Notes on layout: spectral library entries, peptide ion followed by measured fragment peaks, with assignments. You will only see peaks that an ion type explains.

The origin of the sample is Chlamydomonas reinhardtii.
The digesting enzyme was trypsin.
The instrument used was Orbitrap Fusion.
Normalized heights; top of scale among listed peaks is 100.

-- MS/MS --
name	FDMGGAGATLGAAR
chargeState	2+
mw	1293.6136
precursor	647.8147
120.081|40 "F immonium"
175.119|15 "y1+"
235.107|24 "a2+"
246.091|10 "internal MGG"
263.103|45 "b2+"
374.214|17 "y4+"
487.298|11 "y5+"
516.765|13 "y12++"
588.345|29 "y6+"
659.382|16 "y7+"
716.405|100 "y8+"
787.442|16 "y9+"
844.463|58 "y10+"
883.473|11 "y11-H2O+"
901.484|84 "y11+"
1032.526|29 "y12+"
1147.555|11 "y13+"
Assignment confidence: confident, 99%

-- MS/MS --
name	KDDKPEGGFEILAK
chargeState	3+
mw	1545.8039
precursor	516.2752
120.081|8 "F immonium"
129.102|69 "y1-H2O+"
130.086|20 "y1-NH3+"
147.113|28 "y1+"
218.150|33 "y2+"
244.128|8 "b2+"
331.234|17 "y3+"
359.155|9 "b3+"
487.251|8 "b4+"
510.599|100 "p-NH3+++"
530.789|8 "y10++"
543.739|27 "b10-NH3++"
552.253|21 "b10++"
573.359|7 "y5+"
594.835|7 "y11++"
600.284|9 "b11-NH3++"
608.796|9 "b11++"
609.298|13 "b11++ isotope"
709.862|43 "y13++"
834.473|9 "y8+"
1060.567|25 "y10+"
1103.499|20 "b10+"
Assignment confidence: confident, 99%

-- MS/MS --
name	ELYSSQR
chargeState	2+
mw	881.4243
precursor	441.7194
136.076|99 "Y immonium"
175.119|16 "y1+"
215.139|50 "a2+"
225.123|9 "b2-H2O+"
243.134|8 "b2+"
320.655|21 "y5++"
390.209|38 "y3+"
477.241|100 "y4+"
640.305|85 "y5+"
Assignment confidence: fairly confident, 90%

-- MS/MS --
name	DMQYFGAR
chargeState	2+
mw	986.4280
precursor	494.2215
120.081|9 "F immonium"
136.076|8 "Y immonium"
158.092|11 "y1-NH3+"
175.119|28 "y1+"
219.080|64 "a2+"
229.064|6 "b2-H2O+"
246.156|6 "y2+"
247.074|13 "b2+"
260.106|9 "internal MQ"
303.177|33 "y3+"
375.133|12 "b3+"
436.707|6 "y7++"
450.246|43 "y4+"
613.309|100 "y5+"
724.341|24 "y6-NH3+"
741.367|65 "y6+"
Assignment confidence: confident, 99%

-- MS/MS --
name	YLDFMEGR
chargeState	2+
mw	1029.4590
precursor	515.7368
120.081|29 "F immonium"
136.076|84 "Y immonium"
175.119|13 "y1+"
249.160|69 "a2+"
277.154|17 "b2+"
361.182|9 "y3+"
392.181|10 "b3+"
492.223|21 "y4+"
639.291|35 "y5+"
754.318|100 "y6+"
867.403|15 "y7+"
Assignment confidence: confident, 99%